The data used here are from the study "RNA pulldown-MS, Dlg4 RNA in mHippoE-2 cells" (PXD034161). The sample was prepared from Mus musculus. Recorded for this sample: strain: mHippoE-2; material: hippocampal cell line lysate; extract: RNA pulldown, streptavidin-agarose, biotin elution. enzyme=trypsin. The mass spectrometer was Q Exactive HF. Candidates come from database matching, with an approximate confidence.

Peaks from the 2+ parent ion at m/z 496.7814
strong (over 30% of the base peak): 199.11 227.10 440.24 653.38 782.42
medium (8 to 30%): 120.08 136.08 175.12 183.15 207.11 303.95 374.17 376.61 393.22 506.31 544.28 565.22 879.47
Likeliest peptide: IPEFIAFR
Certainty: 99%
Formula: C49H73N11O11
Calculated mass: 991.5491 Da
Bond coverage: 6 of 7
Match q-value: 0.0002
Measured neutral mass: 991.548 Da
Order taken from the database: A6-F7
Ion assignments:
| m/z | ion |
|---|---|
| 175.12 | y1 |
| 393.22 | y3 |
| 506.31 | y4 |
| 653.38 | y5 |
| 782.42 | y6 |
| 879.47 | y7 |
| 440.24 | y7²⁺ |
| 183.15 | a2 |
| 199.11 | int PE-CO |
| 227.10 | int PE |
| 374.17 | int PEF |
| 120.08 | immonium F |